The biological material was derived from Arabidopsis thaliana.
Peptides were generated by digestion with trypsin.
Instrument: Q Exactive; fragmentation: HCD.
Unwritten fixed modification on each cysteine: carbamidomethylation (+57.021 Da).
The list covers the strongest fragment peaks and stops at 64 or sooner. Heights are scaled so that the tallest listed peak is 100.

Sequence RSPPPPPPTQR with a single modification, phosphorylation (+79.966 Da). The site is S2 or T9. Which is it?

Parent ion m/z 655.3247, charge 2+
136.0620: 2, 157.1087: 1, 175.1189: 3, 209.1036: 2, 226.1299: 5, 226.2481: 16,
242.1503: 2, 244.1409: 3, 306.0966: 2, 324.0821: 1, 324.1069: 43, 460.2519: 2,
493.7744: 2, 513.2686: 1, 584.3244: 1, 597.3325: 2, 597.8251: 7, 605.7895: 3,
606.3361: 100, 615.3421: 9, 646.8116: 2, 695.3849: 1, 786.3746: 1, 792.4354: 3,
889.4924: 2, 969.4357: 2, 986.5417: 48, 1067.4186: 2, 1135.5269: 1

The signal assigned to b(2) at 324.1069, y(7) at 792.4354 and y(9) at 986.5417 is compatible with S2 and not with T9. Position of the modification: S2. Written out: RS(ph)PPPPPPTQR.

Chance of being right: 0.99
Matched peaks: 157.11: y(1)-H2O, 175.12: y(1), 226.13: b(2)-H3PO4, 306.10: b(2)-H2O, 324.11: b(2), 493.77: y(9)++, 606.34: parent-H3PO4++, 646.81: parent-NH3++, 695.38: y(6), 792.44: y(7), 889.49: y(8), 986.54: y(9), 1135.53: b(10)